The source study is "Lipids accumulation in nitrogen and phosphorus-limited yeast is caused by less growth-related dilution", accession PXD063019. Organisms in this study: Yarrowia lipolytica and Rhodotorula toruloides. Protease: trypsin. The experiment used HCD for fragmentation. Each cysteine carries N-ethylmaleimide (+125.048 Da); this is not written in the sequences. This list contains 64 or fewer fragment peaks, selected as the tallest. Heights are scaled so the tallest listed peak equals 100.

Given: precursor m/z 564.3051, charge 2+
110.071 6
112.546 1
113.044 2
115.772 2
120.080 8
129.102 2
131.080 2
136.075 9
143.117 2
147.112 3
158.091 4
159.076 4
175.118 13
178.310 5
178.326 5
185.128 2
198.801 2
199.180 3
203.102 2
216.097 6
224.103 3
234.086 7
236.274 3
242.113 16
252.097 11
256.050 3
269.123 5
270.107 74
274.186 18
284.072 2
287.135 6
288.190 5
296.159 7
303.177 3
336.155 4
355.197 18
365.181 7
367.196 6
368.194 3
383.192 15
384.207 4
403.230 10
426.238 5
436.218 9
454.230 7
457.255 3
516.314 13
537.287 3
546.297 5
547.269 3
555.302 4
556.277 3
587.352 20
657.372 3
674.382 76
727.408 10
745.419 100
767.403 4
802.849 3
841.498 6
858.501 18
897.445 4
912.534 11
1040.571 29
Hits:
- SQ[Ammonia-loss]ALASAIEVR - tentative
- SAQ[Ammonia-loss]LASAIEVR - speculative
Explained peaks (first sequence): y(1) = 175.118; y(2) = 274.186; y(3) = 403.230; y(4) = 516.314; y(5) = 587.352; y(6) = 674.382; y(7) = 745.419; y(8) = 858.501; y(10) = 1040.571; b(3) = 270.107; b(4) = 383.192; b(5) = 454.230; y(1)-NH3 = 158.091; y(7)-H2O = 727.408; b(3)-H2O = 252.097; b(4)-H2O = 365.181; b(5)-H2O = 436.218; a(3) = 242.113; a(4) = 355.197; prec-H2O++ = 555.302; int AS-CO = 131.080; int AS = 159.076; int AL = 185.128; int Q[Ammonia-loss]AL = 296.159; int Q[Ammonia-loss]ALA = 367.196